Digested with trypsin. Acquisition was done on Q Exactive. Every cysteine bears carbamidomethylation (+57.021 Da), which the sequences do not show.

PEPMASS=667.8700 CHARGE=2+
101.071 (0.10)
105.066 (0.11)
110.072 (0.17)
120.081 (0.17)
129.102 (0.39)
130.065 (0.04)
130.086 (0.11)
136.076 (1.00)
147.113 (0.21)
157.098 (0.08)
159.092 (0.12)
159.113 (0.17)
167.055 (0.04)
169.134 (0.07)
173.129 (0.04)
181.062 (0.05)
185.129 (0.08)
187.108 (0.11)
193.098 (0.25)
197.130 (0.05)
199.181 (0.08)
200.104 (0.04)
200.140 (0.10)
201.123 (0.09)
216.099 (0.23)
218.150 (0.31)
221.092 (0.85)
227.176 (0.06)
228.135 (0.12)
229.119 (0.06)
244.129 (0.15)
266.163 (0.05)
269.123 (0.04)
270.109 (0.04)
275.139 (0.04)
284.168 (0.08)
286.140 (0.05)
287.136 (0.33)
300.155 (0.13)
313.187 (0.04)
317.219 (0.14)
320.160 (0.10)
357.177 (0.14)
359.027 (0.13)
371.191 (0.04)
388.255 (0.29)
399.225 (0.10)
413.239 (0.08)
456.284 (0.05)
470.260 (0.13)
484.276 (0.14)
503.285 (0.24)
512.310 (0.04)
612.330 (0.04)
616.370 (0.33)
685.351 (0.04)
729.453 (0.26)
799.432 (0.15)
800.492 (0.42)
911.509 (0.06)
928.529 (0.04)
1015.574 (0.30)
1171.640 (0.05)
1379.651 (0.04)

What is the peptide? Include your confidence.
YGVSQAILDAVAK [99%]

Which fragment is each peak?
101.071 is imm. Q; 129.102 is y1-H2O; 130.086 is y1-NH3; 136.076 is imm. Y; 147.113 is y1; 157.098 is int GV; 159.113 is int VS-CO; 185.129 is int AI; 187.108 is int VS; 193.098 is a2; 199.181 is int IL-CO; 200.104 is int QA; 200.140 is y2-H2O; 201.123 is y2-NH3; 216.099 is int SQ; 218.150 is y2; 221.092 is b2; 227.176 is int IL; 229.119 is int LD; 244.129 is int GVS; 269.123 is int SQA-H2O; 286.140 is int DAV; 287.136 is int SQA; 300.155 is int LDA; 313.187 is int QAI; 317.219 is y3; 320.160 is b3; 357.177 is int DAVA; 388.255 is y4; 399.225 is int LDAV; 413.239 is int AILD; 503.285 is y5; 616.370 is y6; 729.453 is y7; 800.492 is y8; 911.509 is y9-NH3; 1015.574 is y10

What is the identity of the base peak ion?
The peak at m/z 136.076 is the ion imm. Y, which here means the immonium ion of tyrosine.